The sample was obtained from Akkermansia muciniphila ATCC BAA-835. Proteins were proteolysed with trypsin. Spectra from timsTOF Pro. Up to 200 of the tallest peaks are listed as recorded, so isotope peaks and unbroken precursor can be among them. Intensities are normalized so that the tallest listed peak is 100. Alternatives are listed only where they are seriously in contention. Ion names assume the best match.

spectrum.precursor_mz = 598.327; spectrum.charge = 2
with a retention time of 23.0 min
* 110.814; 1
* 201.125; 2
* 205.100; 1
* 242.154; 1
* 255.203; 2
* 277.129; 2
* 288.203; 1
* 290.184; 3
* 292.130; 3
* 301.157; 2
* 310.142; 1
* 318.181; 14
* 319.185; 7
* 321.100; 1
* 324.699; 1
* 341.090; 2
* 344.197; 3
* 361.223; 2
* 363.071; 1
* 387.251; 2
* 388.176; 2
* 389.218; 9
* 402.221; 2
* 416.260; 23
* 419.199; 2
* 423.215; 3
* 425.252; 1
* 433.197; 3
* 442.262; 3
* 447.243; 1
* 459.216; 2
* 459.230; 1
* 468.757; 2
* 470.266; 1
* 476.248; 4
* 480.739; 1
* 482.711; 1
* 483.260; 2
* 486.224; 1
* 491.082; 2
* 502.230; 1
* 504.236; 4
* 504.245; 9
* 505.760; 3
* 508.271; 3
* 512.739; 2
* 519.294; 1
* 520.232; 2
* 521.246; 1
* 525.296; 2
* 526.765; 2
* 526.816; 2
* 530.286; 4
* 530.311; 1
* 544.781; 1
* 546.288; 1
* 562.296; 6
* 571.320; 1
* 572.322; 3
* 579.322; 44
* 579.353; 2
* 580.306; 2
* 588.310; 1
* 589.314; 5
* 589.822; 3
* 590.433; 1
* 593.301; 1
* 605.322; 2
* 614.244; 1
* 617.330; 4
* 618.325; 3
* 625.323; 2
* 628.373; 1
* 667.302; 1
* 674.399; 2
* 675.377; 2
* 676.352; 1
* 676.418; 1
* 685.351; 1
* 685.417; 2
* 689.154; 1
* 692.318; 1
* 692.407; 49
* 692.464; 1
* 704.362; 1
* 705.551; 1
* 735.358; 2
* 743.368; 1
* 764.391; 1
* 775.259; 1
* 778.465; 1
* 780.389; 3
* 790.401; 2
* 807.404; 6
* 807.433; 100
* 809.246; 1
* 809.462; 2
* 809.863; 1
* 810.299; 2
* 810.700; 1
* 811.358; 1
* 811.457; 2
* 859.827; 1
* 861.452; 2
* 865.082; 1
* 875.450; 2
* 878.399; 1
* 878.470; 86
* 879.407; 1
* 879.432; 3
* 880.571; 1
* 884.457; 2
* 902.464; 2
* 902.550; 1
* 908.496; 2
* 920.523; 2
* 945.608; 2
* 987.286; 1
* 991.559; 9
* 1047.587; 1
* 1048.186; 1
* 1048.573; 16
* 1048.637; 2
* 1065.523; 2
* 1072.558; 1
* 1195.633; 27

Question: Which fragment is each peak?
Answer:
m/z 288.20: y2 +LR
m/z 416.26: y3 +Q
m/z 579.32: y4 +Y
m/z 692.41: y5 +L
m/z 807.43: y6 +D
m/z 878.47: y7 +A
m/z 991.56: y8 +L
m/z 1048.57: y9 +G
m/z 205.10: b2 +FG
m/z 318.18: b3 +L
m/z 389.22: b4 +A
m/z 504.25: b5 +D
m/z 617.33: b6 +L
m/z 780.39: b7 +Y
m/z 562.30: y4-NH3
m/z 675.38: y5-NH3
m/z 790.40: y6-NH3
m/z 861.45: y7-NH3
m/z 290.18: a3
m/z 361.22: a4
m/z 476.25: a5
m/z 589.31: precursor-H2O²⁺
m/z 292.13: internal YQ
m/z 319.19: b3 13C

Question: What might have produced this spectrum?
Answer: FGLADLYQLR [0.99]

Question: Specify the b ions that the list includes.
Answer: b2, b3, b4, b5, b6 and b7.

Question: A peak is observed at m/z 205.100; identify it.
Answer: The m/z 205.100 peak is b2, meaning the first 2 residues (FG), charge 1+.

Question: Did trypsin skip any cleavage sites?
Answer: None were missed.